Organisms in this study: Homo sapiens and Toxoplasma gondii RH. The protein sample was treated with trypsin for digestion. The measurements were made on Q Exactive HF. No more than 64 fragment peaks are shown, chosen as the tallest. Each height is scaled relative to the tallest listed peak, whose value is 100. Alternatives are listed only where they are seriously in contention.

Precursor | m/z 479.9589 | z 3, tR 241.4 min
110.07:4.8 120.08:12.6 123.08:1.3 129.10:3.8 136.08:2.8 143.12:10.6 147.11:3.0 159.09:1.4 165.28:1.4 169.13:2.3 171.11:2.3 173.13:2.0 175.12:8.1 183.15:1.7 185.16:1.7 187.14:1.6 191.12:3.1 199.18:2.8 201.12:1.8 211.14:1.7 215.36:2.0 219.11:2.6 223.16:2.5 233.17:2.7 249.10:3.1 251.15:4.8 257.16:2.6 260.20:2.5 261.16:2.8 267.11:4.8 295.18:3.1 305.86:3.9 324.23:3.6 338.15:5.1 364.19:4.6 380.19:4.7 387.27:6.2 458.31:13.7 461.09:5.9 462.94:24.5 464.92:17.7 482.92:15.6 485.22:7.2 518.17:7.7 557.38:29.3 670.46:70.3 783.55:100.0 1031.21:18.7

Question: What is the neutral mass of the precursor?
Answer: From (m/z − 1.00728) × 3 we get 1436.855 Da.

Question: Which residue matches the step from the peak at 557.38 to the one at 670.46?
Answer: Taking the difference yields 113.08, in agreement with leucine or isoleucine (L/I), residue mass 113.08.

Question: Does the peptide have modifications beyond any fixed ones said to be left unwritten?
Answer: Modifications to report: none.

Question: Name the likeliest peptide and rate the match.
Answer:
1. GIFAEHLIVAIVR - very high, 99%

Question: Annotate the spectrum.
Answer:
- 110.07: imm H
- 120.08: imm F
- 143.12: a2
- 171.11: b2
- 175.12: y1
- 191.12: int(FA-CO)
- 219.11: int(FA)
- 223.16: int(HL-CO)
- 233.17: int(IF-CO)
- 249.10: int(EH-H2O)
- 251.15: int(HL)
- 257.16: y2-NH3
- 261.16: int(IF)
- 267.11: int(EH)
- 338.15: int(AEH)
- 380.19: int(EHL)
- 387.27: y3
- 458.31: y4
- 485.22: int(FAEH)
- 557.38: y5
- 670.46: y6
- 783.55: y7

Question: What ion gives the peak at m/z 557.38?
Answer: The peak at m/z 557.38 comes from y5, that is, the last 5 residues (VAIVR), charge 1+.

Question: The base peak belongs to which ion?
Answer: m/z 783.55: y7, the last 7 residues (LIVAIVR), charge 1+.